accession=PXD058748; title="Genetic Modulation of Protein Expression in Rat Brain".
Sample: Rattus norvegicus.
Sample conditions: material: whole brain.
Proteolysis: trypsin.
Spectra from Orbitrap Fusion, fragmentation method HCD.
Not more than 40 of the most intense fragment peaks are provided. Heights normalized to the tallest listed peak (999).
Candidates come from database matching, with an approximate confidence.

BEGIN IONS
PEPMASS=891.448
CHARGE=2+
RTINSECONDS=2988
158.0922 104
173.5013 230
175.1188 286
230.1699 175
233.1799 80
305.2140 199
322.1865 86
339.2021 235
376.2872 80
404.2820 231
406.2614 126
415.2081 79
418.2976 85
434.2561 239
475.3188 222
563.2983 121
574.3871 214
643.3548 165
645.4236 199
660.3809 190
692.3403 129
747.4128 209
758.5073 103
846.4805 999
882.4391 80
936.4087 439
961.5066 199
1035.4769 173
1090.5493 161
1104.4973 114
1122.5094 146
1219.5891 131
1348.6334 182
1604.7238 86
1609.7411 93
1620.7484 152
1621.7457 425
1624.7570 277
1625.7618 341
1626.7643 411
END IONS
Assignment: (tmtpro)-EEEEDVSPLQFR, confident
Chemical formula: C71[13C]7H121N17[15N]2O28; Monoisotopic mass: 1780.8804 Da; Explained intensity: 56%; Bond coverage: 9 of 11; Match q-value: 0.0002; Source protein: Elongator complex protein 1 (Elp1, Q8VHU4); Location: 492-503; Observed mass: 1780.881 Da; Order not fixed by the main ion series: P8-Q10
Peak assignments: y1 at 175.12, y2 at 322.19, y5 at 660.38, y6 at 747.41, y7 at 846.48, y8 at 961.51, y9 at 1090.55, y11 at 1348.63, b1 at 434.26, b2 at 563.30, b3 at 692.34, b5 at 936.41, b6 at 1035.48, b7 at 1122.51, y1-NH3 at 158.09, y5-NH3 at 643.35, b7-H2O at 1104.50, a1 at 406.26, prec-H2O++ at 882.44, internal PLQ at 339.20, cleaved tag at 305.21